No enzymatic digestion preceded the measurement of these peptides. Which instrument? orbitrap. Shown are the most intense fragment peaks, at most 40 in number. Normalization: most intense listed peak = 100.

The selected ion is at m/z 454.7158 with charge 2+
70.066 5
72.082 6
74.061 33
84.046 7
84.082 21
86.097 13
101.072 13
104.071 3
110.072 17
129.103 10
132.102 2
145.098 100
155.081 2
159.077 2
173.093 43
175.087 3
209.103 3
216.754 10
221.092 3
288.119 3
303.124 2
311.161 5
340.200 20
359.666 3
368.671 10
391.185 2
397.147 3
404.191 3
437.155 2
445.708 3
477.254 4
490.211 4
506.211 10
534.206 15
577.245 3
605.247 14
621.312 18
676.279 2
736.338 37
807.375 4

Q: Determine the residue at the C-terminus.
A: That is leucine or isoleucine (L/I).

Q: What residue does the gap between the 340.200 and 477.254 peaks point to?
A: The match is histidine (H): gap 137.054, residue mass 137.059.

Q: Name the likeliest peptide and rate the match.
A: TADGSHHAL (99%)

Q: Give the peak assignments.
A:
74.061 → a1
86.097 → Imm-L/I
110.072 → Imm-H
132.102 → y1
145.098 → a2
155.081 → b2-H2O
173.093 → b2
209.103 → internal-HA
288.119 → b3
311.161 → y6^2
340.200 → y3
359.666 → y7-H2O^2
368.671 → y7^2
397.147 → internal-DGSH
404.191 → y8^2
445.708 → parent-H2O^2
477.254 → y4
621.312 → y6
736.338 → y7
807.375 → y8